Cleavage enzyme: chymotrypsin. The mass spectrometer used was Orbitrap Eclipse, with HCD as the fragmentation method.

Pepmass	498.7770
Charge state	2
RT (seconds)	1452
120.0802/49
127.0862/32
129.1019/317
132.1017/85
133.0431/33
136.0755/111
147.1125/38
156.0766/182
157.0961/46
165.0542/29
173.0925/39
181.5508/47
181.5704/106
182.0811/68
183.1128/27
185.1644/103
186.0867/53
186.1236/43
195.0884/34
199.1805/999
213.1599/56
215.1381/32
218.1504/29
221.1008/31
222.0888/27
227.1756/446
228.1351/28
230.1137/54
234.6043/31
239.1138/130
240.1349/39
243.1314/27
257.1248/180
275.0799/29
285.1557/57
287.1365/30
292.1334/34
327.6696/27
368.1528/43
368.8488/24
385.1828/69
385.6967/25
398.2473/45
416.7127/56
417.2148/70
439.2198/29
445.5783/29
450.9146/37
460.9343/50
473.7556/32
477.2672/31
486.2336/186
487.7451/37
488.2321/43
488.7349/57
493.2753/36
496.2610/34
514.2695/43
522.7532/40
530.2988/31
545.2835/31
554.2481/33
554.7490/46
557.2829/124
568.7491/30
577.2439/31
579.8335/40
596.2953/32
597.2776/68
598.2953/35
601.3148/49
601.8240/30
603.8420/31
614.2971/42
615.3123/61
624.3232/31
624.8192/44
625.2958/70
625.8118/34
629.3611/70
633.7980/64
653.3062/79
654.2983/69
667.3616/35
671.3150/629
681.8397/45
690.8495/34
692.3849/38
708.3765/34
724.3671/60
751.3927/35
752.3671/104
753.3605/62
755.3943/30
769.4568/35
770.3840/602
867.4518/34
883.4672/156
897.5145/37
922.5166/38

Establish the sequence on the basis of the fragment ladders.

The neutral mass calculated from the precursor m/z 498.7770 and charge 2+ is 995.539 Da.

Stepping through the y ions from the C-terminus, beginning from water plus a proton (19.018):
y1 156.0766: +137.0588 = H
y2 257.1248: +101.0482 = T
y3 385.1828: +128.0580 = Q
y4 486.2336: +101.0508 = T
y5 614.2971: +128.0635 = Q
y6 671.3150: +57.0179 = G
y7 770.3840: +99.0690 = V
y8 883.4672: +113.0832 = L/I
From the last y ion to the intact peptide (MH+): 113.08 = L/I

The matched sequence, ILVGQTQTH, has a theoretical mass of 995.540 Da. The steps do not tell L from I, so the letters chosen there are not shown by the ladders.

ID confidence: 0.99
Fragment annotation: 129.1019 is internal VG-CO, 156.0766 is y1, 157.0961 is internal VG, 185.1644 is internal LV-CO, 186.0867 is internal GQ, 199.1805 is a2, 213.1599 is internal LV, 227.1756 is b2, 230.1137 is internal QT, 239.1138 is y2-H2O, 257.1248 is y2, 285.1557 is internal VGQ, 287.1365 is internal GQT, 368.1528 is y3-NH3, 385.1828 is y3, 385.6967 is y7++, 486.2336 is y4, 597.2776 is y5-NH3, 614.2971 is y5, 653.3062 is y6-H2O, 654.2983 is y6-NH3, 671.3150 is y6, 752.3671 is y7-H2O, 753.3605 is y7-NH3, 770.3840 is y7, 883.4672 is y8